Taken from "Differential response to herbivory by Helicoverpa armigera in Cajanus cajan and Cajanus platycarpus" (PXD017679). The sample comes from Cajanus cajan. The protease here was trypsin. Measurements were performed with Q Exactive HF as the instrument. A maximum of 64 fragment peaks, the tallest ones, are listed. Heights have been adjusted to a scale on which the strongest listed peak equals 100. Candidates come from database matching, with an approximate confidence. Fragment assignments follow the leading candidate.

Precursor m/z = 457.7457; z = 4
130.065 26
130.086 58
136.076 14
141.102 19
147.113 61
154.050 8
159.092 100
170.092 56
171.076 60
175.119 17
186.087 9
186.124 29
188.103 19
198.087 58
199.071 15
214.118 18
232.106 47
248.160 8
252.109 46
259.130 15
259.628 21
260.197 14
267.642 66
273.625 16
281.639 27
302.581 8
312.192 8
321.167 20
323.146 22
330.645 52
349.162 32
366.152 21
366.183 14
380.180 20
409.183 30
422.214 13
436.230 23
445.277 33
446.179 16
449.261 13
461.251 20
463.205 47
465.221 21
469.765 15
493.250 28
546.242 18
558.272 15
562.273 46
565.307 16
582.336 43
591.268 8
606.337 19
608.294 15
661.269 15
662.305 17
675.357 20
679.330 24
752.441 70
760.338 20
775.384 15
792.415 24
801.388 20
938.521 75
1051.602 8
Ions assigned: 147.113 -> y1 +K | 260.197 -> y2 +L | 445.277 -> y4 +NA | 582.336 -> y5 +H | 752.441 -> y7 +GL | 938.521 -> y8 +W | 469.765 -> y8^2 | 1051.602 -> y9 +I | 130.086 -> y1-NH3 | 565.307 -> y5-NH3 | 461.251 -> y8-NH3^2 | 198.087 -> b2-H2O | 199.071 -> b2-NH3 | 409.183 -> b5-H2O | 546.242 -> b6-H2O | 273.625 -> b6-H2O^2 | 661.269 -> b7-NH3 | 330.645 -> b7-H2O^2 | 760.338 -> b8-NH3 | 380.180 -> b8-H2O^2 | 558.272 -> b11-H2O^2 | 188.103 -> a2 | 186.087 -> internal-NA | 186.124 -> internal-NV-CO | 214.118 -> internal-NV | 252.109 -> internal-HN | 323.146 -> internal-HNA | 349.162 -> internal-PGGH | 366.152 -> internal-GGHN | 422.214 -> internal-GLHN | 436.230 -> internal-LHNA | 463.205 -> internal-PGGHN | 562.273 -> internal-PGGHNV | 159.092 -> imm. W
Ranked matches: {"QSPGGHNVIWGLHNALK": "good"}
Chemical formula: C82H126N26O22
Calculated monoisotopic mass: 1826.9540 Da
Precursor mass error: -0.2 ppm
Protein: Pyrophosphate--fructose 6-phosphate 1-phosphotransferase subunit alpha (PFP-ALPHA, A0A151TEY0)
Residues: 97-113
Taxon: Cajanus cajan
Precursor neutral mass: 1826.954 Da